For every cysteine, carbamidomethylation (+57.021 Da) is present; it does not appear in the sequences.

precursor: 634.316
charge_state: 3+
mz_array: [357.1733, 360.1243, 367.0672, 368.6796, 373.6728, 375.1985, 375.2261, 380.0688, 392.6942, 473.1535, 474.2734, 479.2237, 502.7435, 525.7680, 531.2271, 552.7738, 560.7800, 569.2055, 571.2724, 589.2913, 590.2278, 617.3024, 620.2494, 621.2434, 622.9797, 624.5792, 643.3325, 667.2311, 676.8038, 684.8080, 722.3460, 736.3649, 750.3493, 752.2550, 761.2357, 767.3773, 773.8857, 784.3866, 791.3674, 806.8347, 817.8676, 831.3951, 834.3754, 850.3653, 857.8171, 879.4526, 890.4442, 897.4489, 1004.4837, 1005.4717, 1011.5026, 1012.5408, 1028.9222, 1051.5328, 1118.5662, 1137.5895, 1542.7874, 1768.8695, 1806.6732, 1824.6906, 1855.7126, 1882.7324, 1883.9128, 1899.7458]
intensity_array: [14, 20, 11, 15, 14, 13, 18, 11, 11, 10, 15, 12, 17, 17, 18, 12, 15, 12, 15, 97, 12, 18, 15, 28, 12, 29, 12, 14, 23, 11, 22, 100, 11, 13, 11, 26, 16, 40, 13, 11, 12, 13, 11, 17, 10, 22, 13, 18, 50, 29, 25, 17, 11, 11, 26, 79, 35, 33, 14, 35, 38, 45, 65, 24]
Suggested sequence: KDDPLTNLNT[-18.0106]AFDVAER [0.85]; another sequence or form [0.15]
Modifications: dehydration on T10 | Monoisotopic mass: 1899.9327 Da | Matched intensity: 32% | Cleavages seen: 8 of 16 | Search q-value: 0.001 | Species: Mus musculus
Fragment assignments: 368.68 (y(6)²⁺) | 375.20 (y(3)) | 392.69 (b(7)²⁺) | 474.27 (y(4)) | 502.74 (y(9)²⁺) | 571.27 (y(5)-H2O) | 589.29 (y(5)) | 736.36 (y(6)) | 784.39 (b(7)) | 879.45 (b(8)-H2O) | 890.44 (y(8)) | 1004.48 (y(9)) | 1011.50 (b(9)) | 1542.79 (y(14))

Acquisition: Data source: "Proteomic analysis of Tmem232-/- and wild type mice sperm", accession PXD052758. The sample analysed here came from Mus musculus. Experimental condition: material: sperm from caudal epididymis; time: 8 weeks old; multiplexed genotypes: Tmem232 knockout and wild type. The protease here was trypsin. Mass spectrometer used: timsTOF Pro. Note that fragments of known charge are reported as if singly charged.